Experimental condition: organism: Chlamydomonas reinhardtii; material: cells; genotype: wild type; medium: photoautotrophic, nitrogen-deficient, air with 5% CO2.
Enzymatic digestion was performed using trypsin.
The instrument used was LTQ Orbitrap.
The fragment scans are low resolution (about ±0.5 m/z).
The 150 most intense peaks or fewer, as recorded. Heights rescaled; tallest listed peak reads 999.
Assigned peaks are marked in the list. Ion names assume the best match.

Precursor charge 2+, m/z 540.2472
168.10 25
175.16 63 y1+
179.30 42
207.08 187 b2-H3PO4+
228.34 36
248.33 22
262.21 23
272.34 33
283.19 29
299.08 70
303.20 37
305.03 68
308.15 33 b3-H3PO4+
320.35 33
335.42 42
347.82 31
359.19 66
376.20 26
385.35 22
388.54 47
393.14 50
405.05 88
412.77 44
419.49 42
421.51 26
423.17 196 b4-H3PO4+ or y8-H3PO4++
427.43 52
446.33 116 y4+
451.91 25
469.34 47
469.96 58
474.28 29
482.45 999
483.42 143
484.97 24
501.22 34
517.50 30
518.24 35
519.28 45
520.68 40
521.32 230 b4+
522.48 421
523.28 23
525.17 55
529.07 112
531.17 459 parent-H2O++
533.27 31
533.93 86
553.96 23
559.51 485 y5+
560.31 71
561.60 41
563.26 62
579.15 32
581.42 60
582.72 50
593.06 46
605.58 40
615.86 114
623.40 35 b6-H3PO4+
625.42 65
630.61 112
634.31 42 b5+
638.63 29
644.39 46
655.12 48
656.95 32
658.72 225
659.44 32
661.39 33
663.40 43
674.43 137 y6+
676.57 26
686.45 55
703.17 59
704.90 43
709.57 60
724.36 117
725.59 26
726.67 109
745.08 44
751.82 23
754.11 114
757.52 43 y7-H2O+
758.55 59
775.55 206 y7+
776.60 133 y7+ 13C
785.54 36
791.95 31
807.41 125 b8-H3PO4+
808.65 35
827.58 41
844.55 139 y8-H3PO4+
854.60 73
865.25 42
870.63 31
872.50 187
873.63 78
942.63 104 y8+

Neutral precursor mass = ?
1078.480 Da, from (m/z − 1.00728) × 2.

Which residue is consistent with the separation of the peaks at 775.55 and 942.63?
The match is serine (S) with phosphorylation: gap 167.08, residue mass 167.00.

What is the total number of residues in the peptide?
9 residues long.

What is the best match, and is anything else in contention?
HS(+79.97)TDLSALR
Estimated confidence: 99%

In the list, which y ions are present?
y1, y4, y5, y6, y7 and y8.